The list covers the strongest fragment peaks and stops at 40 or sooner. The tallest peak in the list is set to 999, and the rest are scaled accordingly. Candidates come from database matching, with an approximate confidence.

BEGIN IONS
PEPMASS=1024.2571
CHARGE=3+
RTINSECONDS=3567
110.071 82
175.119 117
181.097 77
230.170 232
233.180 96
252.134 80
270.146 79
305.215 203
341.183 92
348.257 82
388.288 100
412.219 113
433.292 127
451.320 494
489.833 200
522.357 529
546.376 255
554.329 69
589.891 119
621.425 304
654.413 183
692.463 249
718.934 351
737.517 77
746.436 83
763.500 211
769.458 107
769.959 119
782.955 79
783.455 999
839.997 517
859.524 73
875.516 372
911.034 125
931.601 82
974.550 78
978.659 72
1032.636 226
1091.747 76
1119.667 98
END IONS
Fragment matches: 252.13 = internal PTA-H2O | 270.15 = internal PTA | 305.22 = tag ion | 341.18 = internal PTAA | 412.22 = internal PTAAA | 433.29 = b3++ | 451.32 = y1 | 489.83 = b4++ | 522.36 = y2 | 546.38 = b5++ | 589.89 = b6++ | 621.43 = y3 | 654.41 = b7++ | 692.46 = y4 | 718.93 = b8++ | 737.52 = b1 | 763.50 = y5 | 783.46 = b9++ | 840.00 = b10++ | 875.52 = b11++ | 911.03 = b12++ | 978.66 = b4 | 1032.64 = y8 | 1091.75 = b5 | 1119.67 = y9
ID: [TMTpro]-K[TMTpro]GAILSEEELAAMSPTAAAVAK[TMTpro]
P(correct): 99%
Calculated monoisotopic mass: 3069.7566 Da; Precursor mass error: -2.3 ppm; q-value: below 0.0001; Measured neutral mass: 3069.749 Da

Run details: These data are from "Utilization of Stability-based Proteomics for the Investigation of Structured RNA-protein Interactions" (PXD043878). This one is from Homo sapiens. Conditions of this sample: strain: LNCaP; material: nuclear lysate. The peptides result from digestion with trypsin. Instrument used: Orbitrap Exploris 480. Fragmentation used: HCD.